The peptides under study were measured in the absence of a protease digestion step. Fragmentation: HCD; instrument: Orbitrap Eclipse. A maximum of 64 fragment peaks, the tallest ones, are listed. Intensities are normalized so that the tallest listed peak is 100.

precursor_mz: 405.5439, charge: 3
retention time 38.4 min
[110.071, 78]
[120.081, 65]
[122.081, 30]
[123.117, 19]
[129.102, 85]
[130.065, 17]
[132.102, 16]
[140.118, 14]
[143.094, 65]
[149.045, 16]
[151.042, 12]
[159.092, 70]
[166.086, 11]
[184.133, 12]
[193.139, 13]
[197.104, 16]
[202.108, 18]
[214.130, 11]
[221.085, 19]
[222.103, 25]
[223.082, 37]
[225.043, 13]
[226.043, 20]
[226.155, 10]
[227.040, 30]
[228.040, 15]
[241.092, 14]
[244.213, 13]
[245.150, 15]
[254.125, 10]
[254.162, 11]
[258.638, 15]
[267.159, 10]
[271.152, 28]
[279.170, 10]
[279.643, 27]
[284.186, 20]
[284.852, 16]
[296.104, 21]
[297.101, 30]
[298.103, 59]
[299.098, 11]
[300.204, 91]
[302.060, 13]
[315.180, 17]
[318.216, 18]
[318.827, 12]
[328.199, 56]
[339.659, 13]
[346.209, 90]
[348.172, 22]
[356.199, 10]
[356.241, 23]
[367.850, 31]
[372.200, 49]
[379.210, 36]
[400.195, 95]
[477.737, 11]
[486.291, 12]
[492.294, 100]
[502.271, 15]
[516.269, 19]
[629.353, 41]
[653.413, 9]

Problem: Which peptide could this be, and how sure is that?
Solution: RNEWHGRFL (very strong, 99%)

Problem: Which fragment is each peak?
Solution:
492.294	y4
400.195	b3
110.071	immonium H
159.092	immonium W
120.081	immonium F
372.200	a3
629.353	y5
271.152	b2
315.180	y5++
132.102	y1
254.125	b2-NH3
279.170	y2

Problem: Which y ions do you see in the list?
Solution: y1, y2, y4 and y5.

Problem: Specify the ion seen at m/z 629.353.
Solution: The peak at m/z 629.353 is the ion y5, which here means the last 5 residues (HGRFL), charge 1+.

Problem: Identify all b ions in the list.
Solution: b2 and b3.

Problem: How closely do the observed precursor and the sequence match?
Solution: m/z (calc) = 405.5441; error = -0.5 ppm.